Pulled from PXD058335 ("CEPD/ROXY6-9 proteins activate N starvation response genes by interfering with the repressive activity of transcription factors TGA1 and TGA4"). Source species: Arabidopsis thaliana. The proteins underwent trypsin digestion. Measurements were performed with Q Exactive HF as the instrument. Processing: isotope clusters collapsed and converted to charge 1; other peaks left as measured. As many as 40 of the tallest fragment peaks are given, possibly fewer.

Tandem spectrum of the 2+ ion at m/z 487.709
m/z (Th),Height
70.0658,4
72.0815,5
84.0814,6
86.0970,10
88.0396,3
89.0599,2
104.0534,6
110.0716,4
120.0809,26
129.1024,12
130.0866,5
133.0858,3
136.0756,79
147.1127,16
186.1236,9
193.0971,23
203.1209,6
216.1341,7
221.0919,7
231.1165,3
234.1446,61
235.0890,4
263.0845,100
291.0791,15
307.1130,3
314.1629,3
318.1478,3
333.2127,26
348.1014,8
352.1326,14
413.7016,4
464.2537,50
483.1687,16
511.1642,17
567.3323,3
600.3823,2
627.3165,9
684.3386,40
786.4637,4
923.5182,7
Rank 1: C[+39.9949]FGYMVSK
Estimated confidence: more likely than not, 75%
Lower-ranked matches: n/a
Precursor neutral mass: 973.403 Da
Explained peaks: 263.08 -> a2; 136.08 -> imm. Y; 234.14 -> y2; 464.25 -> y4; 684.34 -> y6; 120.08 -> imm. F; 333.21 -> y3; 193.10 -> GY-CO internal; 511.16 -> b4; 483.17 -> a4; 147.11 -> y1; 291.08 -> b2; 352.13 -> GYM internal; 129.10 -> y1-H2O; 627.32 -> y5; 348.10 -> b3; 216.13 -> y2-H2O; 221.09 -> GY internal; 203.12 -> MV-CO internal; 84.08 -> imm. K-NH3; 104.05 -> imm. M; 130.09 -> y1-NH3; 72.08 -> imm. V; 314.16 -> y5++; 231.12 -> MV internal; 318.15 -> MVS internal